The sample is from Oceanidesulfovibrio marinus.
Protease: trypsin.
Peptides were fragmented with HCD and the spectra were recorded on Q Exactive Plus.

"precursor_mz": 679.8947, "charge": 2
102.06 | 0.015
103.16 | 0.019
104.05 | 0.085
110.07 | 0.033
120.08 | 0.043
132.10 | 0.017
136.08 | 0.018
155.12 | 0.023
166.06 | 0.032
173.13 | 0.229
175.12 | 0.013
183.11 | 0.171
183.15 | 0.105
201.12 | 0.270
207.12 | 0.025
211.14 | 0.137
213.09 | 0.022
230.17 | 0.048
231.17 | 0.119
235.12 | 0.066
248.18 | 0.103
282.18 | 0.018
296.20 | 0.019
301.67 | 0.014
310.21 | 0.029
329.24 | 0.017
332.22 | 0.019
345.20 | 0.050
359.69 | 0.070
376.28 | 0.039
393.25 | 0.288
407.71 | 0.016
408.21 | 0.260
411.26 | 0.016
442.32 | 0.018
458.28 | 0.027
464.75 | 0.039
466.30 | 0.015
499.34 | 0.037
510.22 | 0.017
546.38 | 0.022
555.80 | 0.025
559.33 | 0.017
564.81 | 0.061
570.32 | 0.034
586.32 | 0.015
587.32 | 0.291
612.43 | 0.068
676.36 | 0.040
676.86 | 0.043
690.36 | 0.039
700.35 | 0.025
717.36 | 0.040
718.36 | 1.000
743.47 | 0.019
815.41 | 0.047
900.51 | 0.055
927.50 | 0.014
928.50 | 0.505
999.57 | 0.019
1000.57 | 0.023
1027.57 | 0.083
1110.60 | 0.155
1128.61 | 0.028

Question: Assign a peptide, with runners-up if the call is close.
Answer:
- (tmt)-DLEMPLVTVL, 99%

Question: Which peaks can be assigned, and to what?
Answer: {"102.06": "imm. E", "104.05": "imm. M", "132.10": "y1", "173.13": "internal VT-CO", "183.11": "internal VT-H2O", "183.15": "internal PL-CO", "201.12": "internal VT", "211.14": "internal PL", "230.17": "tag ion", "231.17": "y2", "310.21": "internal PLV", "332.22": "y3", "345.20": "b1", "411.26": "internal PLVT", "458.28": "b2", "559.33": "a3", "587.32": "b3", "690.36": "a4", "700.35": "b4-H2O", "718.36": "b4", "815.41": "b5", "900.51": "a6", "928.50": "b6", "999.57": "a7", "1000.57": "a7 M+1", "1027.57": "b7", "1110.60": "b8-H2O", "1128.61": "b8"}